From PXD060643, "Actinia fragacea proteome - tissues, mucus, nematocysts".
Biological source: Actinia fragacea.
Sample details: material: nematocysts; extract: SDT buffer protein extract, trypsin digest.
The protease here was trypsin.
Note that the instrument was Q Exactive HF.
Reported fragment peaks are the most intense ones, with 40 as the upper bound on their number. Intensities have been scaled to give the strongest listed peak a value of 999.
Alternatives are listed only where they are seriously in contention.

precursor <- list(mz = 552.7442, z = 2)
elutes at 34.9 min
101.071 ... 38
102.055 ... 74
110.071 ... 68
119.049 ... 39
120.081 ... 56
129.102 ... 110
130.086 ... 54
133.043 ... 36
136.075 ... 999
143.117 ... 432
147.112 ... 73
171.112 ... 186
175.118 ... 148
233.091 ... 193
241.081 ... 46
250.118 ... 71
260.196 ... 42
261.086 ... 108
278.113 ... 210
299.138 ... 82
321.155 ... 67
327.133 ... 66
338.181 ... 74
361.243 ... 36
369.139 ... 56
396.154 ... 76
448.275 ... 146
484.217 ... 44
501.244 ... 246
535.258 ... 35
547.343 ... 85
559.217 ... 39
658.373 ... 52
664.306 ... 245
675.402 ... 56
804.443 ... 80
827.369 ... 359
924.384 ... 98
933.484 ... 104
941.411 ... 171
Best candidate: YNYYYYR
Estimated confidence: 99%
Other candidates: -
Monoisotopic mass: 1103.4712 Da | Share of listed intensity explained: 57% | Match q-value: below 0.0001 | Measured neutral mass: 1103.474 Da
Marked peaks:
Y immonium 136.08
y5 827.37
y3 501.24
y4 664.31
b2 278.11
y6 941.41
y1 175.12
b2-NH3 261.09
y6-NH3 924.38
int(YY-CO) 299.14
y2 338.18
a2 250.12
y2-NH3 321.16
int(YY) 327.13
y3-NH3 484.22
Looks chimeric with: GLEEQVSTLK, 2+, precursor 552.30. Ions: y1 147.11, b2 171.11, y2 260.20, y3 361.24, y4 448.28, y5 547.34, y6 675.40, y7 804.44, y8 933.48